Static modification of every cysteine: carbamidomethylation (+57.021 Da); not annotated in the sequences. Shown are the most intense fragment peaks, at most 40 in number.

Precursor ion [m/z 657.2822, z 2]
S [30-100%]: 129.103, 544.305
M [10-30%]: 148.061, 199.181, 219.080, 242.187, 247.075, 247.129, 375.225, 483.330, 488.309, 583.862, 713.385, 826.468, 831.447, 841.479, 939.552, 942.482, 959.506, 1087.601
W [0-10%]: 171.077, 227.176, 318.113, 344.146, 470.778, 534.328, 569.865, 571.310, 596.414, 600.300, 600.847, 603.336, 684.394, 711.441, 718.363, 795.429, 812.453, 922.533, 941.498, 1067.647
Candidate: DMAALEKDYEE
Assignment confidence: 0.90
Runners-up: none found
PTMs: none | Formula: C55H84N12O23S | Calculated mass: 1312.5493 Da | Mass error: +0.4 ppm | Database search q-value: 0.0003 | Precursor neutral mass: 1312.550 Da | Order not shown by the fragments: D1-M2, A4-E10
Fragment assignments:
m/z 148.06: y1
m/z 219.08: a2
m/z 247.08: b2
m/z 318.11: b3

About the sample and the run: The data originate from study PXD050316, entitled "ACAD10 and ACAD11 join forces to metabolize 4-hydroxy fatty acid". Origin (species): Homo sapiens. The sample: material: cell lysate affinity pull-down; extract: anti-HA pull-down. Digest: Glu-C. MS/MS on Orbitrap Fusion Lumos, fragmentation by HCD.